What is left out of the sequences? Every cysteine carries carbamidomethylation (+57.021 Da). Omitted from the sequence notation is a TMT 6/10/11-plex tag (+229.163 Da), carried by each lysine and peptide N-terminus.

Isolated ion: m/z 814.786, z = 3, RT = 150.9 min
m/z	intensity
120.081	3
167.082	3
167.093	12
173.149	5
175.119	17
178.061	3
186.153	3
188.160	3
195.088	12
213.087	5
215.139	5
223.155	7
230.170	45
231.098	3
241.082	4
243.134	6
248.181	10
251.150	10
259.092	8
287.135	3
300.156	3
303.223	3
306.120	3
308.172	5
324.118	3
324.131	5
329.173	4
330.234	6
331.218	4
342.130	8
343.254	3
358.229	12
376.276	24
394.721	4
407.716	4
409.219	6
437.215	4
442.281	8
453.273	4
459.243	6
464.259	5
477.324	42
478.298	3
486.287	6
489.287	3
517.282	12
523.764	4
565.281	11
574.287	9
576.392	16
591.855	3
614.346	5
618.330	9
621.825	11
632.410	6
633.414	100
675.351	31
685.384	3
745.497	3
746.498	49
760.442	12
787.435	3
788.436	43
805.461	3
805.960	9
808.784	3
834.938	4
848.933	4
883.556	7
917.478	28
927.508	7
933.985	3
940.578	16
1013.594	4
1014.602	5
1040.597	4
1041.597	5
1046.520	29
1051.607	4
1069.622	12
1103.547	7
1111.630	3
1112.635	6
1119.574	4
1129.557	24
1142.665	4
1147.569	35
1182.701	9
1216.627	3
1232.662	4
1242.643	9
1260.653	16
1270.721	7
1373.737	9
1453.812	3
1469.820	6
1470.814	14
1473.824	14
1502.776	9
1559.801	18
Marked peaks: 376.276 y1 +K, 477.324 y2 +T, 576.392 y3 +V, 633.414 y4 +G, 746.498 y5 +L, 883.556 y6 +H, 442.281 y6^2, 940.578 y7 +G, 1069.622 y8 +E, 1182.701 y9 +L, 591.855 y9^2, 331.218 b1 +T, 517.282 b3 +GE, 618.330 b4 +T, 675.351 b5 +G, 788.436 b6 +I, 917.478 b7 +E, 1046.520 b8 +E, 1147.569 b9 +T, 1260.653 b10 +I, 1373.737 b11 +L, 1502.776 b12 +E, 1559.801 b13 +G, 848.933 b14^2 +H, 933.985 b16^2 +LG, 1051.607 y8-H2O, 1129.557 b9-H2O, 1242.643 b10-H2O, 303.223 a1, 489.287 a3, 760.442 a6, 1119.574 a9, 1232.662 a10, 808.784 parent-H2O^3, 167.093 internal-GH-CO, 195.088 internal-GH, 213.087 internal-ET-H2O, 215.139 internal-TI, 223.155 internal-HL-CO, 231.098 internal-ET, 241.082 internal-EE-H2O, 243.134 internal-IE, 251.150 internal-HL, 259.092 internal-EE, 300.156 internal-GIE, 306.120 internal-EGH-H2O, 308.172 internal-GHL, 324.131 internal-EGH, 437.215 internal-LEGH, 230.170 cleaved tag
Assignment: TGETGIEETILEGHLGVTK (confidence 99%)
Calculated mass: 2441.3419 Da; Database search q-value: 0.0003; Source protein: Ubiquitin carboxyl-terminal hydrolase 9X (USP9X, Q93008); Protein positions: 1417-1435; Species: Homo sapiens; Measured neutral mass: 2441.336 Da
Likely also present: QQQAELLAVIER/2 at m/z 813.97, with 175.119 y1, 486.287 b2, 614.346 b3, 685.384 b4, 927.508 b6, 1013.594 y9, 1040.597 b7, 1111.630 b8

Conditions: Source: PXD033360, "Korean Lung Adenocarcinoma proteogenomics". The biological source of the sample is Homo sapiens. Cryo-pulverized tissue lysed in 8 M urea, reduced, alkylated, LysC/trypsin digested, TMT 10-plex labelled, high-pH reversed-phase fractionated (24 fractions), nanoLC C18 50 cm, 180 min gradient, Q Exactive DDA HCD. Recorded for this sample: material: lung tissue; clinical group: never-smoker lung adenocarcinoma without EGFR or ALK alteration; extract: tryptic peptides, high-pH reversed-phase fraction, global proteome; fraction: 6. The proteins had been digested by trypsin. Fragmentation was carried out by HCD, with Q Exactive as the instrument.